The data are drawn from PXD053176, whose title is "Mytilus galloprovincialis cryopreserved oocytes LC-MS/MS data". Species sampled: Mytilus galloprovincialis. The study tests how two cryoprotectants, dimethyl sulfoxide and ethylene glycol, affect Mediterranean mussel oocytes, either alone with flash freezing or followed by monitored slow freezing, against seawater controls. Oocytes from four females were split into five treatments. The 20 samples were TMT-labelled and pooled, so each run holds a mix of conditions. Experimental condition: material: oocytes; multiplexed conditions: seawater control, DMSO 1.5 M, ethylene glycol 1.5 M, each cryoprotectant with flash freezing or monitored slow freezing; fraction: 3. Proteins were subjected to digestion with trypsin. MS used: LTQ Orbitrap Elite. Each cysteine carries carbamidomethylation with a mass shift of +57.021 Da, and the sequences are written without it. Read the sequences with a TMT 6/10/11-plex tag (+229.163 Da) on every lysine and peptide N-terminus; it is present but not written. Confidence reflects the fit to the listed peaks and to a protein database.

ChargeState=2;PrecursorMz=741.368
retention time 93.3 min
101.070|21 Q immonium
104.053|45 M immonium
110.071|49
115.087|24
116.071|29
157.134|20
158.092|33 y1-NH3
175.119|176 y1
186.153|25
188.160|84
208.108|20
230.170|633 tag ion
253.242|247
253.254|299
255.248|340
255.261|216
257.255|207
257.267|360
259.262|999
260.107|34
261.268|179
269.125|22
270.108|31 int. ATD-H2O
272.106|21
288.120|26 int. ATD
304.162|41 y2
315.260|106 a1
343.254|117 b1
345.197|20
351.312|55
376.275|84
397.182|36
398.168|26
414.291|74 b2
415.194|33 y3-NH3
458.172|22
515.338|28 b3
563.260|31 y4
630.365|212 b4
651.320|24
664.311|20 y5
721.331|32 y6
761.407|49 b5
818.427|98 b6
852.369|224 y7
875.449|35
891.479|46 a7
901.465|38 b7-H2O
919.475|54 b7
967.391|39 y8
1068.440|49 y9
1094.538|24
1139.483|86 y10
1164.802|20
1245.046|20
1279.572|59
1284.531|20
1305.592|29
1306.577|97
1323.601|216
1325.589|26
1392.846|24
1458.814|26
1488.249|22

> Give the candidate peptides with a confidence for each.
- LATDMGTMQER [99%]

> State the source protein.
ATP synthase subunit beta (MGAL_10B034457, A0A8B6H7T7), residues 361 to 371.

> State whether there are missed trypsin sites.
Count: 0.